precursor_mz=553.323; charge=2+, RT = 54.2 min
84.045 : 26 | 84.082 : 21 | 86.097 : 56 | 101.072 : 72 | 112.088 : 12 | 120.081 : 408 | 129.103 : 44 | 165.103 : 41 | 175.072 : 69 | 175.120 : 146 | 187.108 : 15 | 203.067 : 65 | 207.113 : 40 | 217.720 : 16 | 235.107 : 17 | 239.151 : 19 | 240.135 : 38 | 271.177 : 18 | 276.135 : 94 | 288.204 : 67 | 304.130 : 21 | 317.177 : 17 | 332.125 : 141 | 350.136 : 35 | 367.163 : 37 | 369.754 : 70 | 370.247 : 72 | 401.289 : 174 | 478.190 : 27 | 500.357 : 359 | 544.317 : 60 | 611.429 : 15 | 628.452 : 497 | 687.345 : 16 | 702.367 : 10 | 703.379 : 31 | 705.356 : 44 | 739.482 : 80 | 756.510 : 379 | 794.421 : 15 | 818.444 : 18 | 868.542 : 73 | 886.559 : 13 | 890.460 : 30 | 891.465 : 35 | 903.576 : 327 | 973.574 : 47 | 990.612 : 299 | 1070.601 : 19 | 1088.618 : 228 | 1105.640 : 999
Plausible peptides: {"DSFQKVILR": "low, 60%", "DSFQKVLLR": "low, 40%"}
Mass alone cannot separate the I and L versions.
Assignments for the first candidate: 1105.640 = p, 628.452 = y5, 120.081 = imm. F, 756.510 = y6, 500.357 = y4, 903.576 = y7, 990.612 = y8, 401.289 = y3, 175.120 = y1, 332.125 = b3-H2O, 276.135 = int. FQ, 739.482 = y6-NH3, 370.247 = y6-NH3++, 101.072 = imm. Q, 175.072 = a2, 288.204 = y2, 203.067 = b2, 544.317 = p-H2O++, 86.097 = imm. L/I, 705.356 = b6, 207.113 = int. SF-CO, 350.136 = b3, 478.190 = b4, 84.045 = imm. Q-NH3, 84.082 = imm. K-NH3, 818.444 = b7, 271.177 = y2-NH3, 235.107 = int. SF, 687.345 = b6-H2O, 611.429 = y5-NH3, 886.559 = y7-NH3, 112.088 = imm. R-NH3

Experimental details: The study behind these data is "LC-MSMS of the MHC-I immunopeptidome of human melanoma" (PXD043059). Species of origin: Homo sapiens. The peptides under study were measured in the absence of a protease digestion step. For these measurements the instrument was orbitrap.